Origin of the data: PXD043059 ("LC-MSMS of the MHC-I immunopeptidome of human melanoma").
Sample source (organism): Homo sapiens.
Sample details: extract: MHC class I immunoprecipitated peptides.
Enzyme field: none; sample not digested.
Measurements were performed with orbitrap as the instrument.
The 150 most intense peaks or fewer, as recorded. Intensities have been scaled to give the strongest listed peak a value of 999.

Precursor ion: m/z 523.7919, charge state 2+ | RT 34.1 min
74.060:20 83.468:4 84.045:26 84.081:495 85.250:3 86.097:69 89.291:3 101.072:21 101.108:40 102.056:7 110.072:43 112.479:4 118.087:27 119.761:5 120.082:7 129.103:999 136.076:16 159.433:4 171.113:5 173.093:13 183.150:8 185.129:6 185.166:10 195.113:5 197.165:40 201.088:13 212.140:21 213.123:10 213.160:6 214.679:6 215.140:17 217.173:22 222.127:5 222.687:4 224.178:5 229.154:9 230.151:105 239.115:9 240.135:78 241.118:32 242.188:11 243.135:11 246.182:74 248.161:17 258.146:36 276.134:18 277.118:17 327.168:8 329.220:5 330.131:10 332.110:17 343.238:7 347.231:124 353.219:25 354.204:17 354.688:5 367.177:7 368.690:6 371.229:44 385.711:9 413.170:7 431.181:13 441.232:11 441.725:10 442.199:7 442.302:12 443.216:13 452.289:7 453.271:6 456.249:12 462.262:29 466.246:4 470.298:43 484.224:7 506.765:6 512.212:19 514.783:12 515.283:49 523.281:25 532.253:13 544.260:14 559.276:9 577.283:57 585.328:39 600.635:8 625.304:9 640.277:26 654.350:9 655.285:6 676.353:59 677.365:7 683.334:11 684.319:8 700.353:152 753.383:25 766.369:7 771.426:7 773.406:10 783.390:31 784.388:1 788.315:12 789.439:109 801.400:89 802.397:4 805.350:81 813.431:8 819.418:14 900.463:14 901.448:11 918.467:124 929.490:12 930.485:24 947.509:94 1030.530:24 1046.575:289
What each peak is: {"118.087": "y1 +V", "246.182": "y2 +K", "347.231": "y3 +T", "462.262": "y4 +D", "577.283": "y5 +D", "676.353": "y6 +V", "789.439": "y7 +I", "258.146": "b2 +KE", "371.229": "b3 +I", "470.298": "b4 +V", "585.328": "b5 +D", "700.353": "b6 +D", "801.400": "b7 +T", "929.490": "b8 +K", "229.154": "y2-NH3", "329.220": "y3-H2O", "559.276": "y5-H2O", "771.426": "y7-H2O", "900.463": "y8-H2O", "901.448": "y8-NH3", "240.135": "b2-H2O", "241.118": "b2-NH3", "353.219": "b3-H2O", "354.204": "b3-NH3", "452.289": "b4-H2O", "453.271": "b4-NH3", "683.334": "b6-NH3", "783.390": "b7-H2O", "456.249": "b8-H2O++", "101.108": "a1", "230.151": "a2", "343.238": "a3", "442.302": "a4", "773.406": "a7", "514.783": "precursor-H2O++", "515.283": "precursor-NH3++", "1046.575": "precursor", "330.131": "int(VDD)", "332.110": "int(DDT)", "431.181": "int(VDDT)", "443.216": "int(IVDD)", "74.060": "immonium T", "84.045": "immonium E-H2O", "84.081": "immonium K-NH3", "86.097": "immonium L/I", "102.056": "immonium E", "784.388": "b7-H2O iso1", "802.397": "b7 iso1"}
Top hit: KEIVDDTKV
Posterior probability: 0.99
Other contenders: -
Mods: none
Formula: C45H79N11O17
Mass error: +3.5 ppm
Intensity explained: 54%
Bond coverage: 7 of 8
From protein: Box C/D snoRNA protein 1 (ZNHIT6, Q9NWK9)
Precursor neutral mass: 1045.569 Da
Residues whose order the peaks leave open: K1-E2